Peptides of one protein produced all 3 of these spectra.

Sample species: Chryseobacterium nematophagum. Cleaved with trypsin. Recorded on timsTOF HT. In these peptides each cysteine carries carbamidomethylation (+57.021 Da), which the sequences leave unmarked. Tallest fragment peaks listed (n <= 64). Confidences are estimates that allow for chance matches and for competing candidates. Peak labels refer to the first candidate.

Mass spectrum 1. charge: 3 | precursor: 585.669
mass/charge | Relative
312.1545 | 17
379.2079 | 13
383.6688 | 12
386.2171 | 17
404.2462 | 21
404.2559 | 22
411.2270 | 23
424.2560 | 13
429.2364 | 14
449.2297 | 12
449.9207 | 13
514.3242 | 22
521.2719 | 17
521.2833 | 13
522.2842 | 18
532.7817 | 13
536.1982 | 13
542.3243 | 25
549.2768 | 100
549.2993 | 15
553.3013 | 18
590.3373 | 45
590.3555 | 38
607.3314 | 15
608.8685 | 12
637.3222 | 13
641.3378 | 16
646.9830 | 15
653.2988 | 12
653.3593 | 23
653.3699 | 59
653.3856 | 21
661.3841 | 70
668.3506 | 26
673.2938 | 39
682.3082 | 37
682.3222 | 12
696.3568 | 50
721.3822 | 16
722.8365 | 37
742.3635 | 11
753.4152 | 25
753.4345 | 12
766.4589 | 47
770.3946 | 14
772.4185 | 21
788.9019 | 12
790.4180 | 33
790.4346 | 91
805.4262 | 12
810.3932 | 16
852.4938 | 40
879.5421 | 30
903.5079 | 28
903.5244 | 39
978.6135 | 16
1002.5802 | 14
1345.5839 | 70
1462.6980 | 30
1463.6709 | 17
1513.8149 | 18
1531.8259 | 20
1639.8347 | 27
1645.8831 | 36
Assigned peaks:
312.1545 → b3-18
404.2462 → y4
411.2270 → b4-18
424.2560 → internal-VIPN
429.2364 → b4
514.3242 → a5
542.3243 → b5
553.3013 → internal-PNVIE
590.3555 → y6
607.3314 → y12(2+)
661.3841 → y7
753.4152 → b7
772.4185 → y8-18
790.4346 → y8
852.4938 → b8
903.5079 → y9
1002.5802 → y10
Shortlist:
* ELSVIPNVIEASVISGK (99%)

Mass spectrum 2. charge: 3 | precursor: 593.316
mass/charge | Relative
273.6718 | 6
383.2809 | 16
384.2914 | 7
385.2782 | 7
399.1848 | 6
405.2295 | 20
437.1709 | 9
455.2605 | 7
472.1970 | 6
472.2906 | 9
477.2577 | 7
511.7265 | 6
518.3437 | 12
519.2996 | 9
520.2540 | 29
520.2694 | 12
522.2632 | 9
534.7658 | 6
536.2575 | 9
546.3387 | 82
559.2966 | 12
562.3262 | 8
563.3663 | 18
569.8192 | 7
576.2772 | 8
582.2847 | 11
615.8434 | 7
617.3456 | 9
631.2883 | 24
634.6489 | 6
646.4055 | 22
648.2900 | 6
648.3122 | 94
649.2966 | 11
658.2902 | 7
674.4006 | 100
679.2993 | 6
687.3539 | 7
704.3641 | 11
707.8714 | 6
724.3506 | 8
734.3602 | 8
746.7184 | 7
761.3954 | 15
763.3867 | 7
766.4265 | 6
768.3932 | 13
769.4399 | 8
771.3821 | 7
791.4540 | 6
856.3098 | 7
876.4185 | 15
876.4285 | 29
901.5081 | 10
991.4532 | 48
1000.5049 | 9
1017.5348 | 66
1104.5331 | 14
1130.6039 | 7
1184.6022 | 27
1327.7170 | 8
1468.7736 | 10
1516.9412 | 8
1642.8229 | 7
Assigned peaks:
273.6718 → b4(2+)
383.2809 → b3
405.2295 → y3
518.3437 → a4
520.2540 → y4
546.3387 → b4
631.2883 → y5-17
646.4055 → a5
648.3122 → y5
674.4006 → b5
687.3539 → b11(2+)
761.3954 → y6
876.4285 → y7
991.4532 → y8
1000.5049 → b8-17
1017.5348 → b8
1104.5331 → y9
1130.6039 → b9
Shortlist:
* RIIYQIDDIQDVMR (99%)

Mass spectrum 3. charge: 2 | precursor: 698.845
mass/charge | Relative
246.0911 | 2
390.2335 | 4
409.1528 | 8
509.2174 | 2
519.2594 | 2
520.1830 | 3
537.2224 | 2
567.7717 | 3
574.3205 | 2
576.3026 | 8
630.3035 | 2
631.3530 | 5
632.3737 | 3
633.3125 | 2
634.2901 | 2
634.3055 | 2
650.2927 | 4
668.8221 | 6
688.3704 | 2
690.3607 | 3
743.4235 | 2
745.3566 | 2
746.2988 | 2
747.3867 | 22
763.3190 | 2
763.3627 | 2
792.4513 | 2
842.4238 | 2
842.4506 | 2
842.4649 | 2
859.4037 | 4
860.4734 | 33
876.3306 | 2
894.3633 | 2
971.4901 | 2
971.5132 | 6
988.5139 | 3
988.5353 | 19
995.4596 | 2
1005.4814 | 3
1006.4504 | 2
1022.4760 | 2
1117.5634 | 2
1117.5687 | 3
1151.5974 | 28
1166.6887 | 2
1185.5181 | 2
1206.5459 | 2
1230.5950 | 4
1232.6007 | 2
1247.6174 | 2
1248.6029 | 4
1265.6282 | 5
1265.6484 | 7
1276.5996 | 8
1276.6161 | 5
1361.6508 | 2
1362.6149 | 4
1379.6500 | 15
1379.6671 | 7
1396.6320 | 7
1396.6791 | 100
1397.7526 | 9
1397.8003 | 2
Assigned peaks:
246.0911 → b2
390.2335 → y3
409.1528 → b3
509.2174 → a4
519.2594 → internal-NYQL
520.1830 → b4-17
537.2224 → b4
576.3026 → y9(2+)
632.3737 → y5
633.3125 → y10(2+)
650.2927 → b5
747.3867 → y6
842.4649 → y7-18
860.4734 → y7
894.3633 → b7
971.5132 → y8-17
988.5353 → y8
1151.5974 → y9
1247.6174 → y10-18
1248.6029 → y10-17
1265.6282 → y10
1396.6791 → prec
Shortlist:
* MNYQLDEIDKK (99%)

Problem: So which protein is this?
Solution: AsnC family transcriptional regulator (D1631_15395, A0A3M7TJD9).

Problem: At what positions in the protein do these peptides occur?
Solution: MNYQLDEIDKK (1-11), ELSVIPNVIEASVISGK (87-103), RIIYQIDDIQDVMR (120-133).

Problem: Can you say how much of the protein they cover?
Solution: The peptides include 42 of the 156 residues of the protein (27%).